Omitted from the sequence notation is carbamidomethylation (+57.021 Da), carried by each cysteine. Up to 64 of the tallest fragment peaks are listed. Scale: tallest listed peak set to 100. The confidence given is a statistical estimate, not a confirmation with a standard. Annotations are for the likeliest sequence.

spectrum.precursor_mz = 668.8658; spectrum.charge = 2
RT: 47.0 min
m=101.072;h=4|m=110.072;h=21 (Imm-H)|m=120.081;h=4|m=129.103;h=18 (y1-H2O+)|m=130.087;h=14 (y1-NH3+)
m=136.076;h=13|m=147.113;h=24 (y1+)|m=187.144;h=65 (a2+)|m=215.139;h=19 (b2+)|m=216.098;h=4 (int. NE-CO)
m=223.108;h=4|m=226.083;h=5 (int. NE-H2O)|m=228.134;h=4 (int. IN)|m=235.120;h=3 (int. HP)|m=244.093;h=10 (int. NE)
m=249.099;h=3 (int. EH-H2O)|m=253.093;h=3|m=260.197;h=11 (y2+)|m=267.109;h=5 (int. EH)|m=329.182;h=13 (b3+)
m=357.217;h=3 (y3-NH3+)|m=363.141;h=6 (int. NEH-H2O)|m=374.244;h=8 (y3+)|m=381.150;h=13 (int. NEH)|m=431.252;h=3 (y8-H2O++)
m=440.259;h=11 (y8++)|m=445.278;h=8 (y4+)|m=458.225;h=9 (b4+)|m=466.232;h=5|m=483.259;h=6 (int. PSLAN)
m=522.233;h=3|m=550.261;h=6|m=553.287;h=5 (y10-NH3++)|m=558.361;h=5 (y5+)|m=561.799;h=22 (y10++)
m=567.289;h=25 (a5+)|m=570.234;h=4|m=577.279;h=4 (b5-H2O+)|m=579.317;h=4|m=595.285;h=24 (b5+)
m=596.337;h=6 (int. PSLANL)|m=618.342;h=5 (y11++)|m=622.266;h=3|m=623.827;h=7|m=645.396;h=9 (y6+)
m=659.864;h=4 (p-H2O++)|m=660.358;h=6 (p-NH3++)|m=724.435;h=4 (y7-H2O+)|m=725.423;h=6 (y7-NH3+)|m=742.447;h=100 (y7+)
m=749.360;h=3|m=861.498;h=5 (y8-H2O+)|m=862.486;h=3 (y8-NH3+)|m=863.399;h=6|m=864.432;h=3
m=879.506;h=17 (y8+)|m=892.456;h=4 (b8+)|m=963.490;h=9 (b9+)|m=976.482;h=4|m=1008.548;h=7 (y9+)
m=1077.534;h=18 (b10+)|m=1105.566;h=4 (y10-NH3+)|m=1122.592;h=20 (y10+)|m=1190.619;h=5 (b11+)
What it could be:
1. TINEHPSLANLK: very high
PTMs: none
Calculated mass: 1335.7147 Da
Protein match: RagB/SusD domain protein (PBR_0102, D8E0Q2)
Species: Segatella baroniae
Order taken from the database: none

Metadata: Species: Segatella baroniae B14. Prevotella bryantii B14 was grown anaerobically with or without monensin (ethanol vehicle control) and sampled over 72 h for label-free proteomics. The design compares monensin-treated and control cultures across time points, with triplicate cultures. Sample details: strain: B14; material: cells; medium: M2-B. Proteins were subjected to digestion with trypsin. The instrument in this experiment was Q Exactive HF; ions were fragmented by HCD.